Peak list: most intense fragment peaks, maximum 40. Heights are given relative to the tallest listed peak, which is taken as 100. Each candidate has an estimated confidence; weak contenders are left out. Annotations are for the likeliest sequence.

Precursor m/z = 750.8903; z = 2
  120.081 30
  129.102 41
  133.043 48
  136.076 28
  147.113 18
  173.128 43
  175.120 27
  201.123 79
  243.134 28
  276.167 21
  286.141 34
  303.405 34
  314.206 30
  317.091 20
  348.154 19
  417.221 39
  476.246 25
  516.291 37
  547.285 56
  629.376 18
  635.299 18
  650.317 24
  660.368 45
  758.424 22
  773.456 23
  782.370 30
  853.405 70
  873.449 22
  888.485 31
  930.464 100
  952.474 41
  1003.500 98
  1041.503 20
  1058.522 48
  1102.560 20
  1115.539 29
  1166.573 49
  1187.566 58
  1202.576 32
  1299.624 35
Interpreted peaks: {"y1": 175.12, "y4": 417.22, "y5": 516.29, "y6": 629.38, "y7": 758.42, "y8": 873.45, "y9": 930.46, "y10": 1058.52, "y11": 1187.57, "b2": 201.12, "b3": 314.21, "y10-NH3": 1041.50, "a2": 173.13}
Assignment: SLIEQGDEIVANGR (high)
Modified residues: none
Monoisotopic mass: 1499.7580 Da
Error: +5.4 ppm
Matched intensity: 36%
Bond coverage: 10 of 13
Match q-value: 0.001
Order taken from the database: S1-L2, A11-G13

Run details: Peptides were generated by digestion with trypsin. Fragmented using HCD.